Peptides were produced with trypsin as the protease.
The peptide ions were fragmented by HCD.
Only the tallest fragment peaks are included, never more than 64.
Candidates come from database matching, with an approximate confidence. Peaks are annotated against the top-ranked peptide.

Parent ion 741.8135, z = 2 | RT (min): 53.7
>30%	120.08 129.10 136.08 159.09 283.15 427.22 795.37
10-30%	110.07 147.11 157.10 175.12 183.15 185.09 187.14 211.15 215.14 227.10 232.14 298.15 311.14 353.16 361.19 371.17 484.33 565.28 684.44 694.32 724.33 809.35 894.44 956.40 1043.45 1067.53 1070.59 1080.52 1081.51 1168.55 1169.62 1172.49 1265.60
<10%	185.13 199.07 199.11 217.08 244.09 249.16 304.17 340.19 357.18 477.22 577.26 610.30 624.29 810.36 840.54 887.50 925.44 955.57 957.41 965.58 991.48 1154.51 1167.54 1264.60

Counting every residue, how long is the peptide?
12 residues in total.

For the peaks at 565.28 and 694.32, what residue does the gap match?
Between the peaks lies a gap of 129.04, matching glutamate (E), for which the residue mass is 129.04.

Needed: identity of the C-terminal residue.
Arginine, i.e. R.

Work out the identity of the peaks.
175.12,y1 +R
232.14,y2 +G
565.28,y5 +AFD
694.32,y6 +E
809.35,y7 +D
1043.45,y9 +SF
1172.49,y10 +E
311.14,b2 +FY
283.15,a2
120.08,imm F
136.08,imm Y

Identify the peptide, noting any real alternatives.
FYESFDEAFDGR (very high, 99%)

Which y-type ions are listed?
y1, y2, y5, y6, y7, y9 and y10.

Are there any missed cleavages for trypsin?
No, none.

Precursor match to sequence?
The m/z calculates to 741.8122, so the error is +1.7 ppm.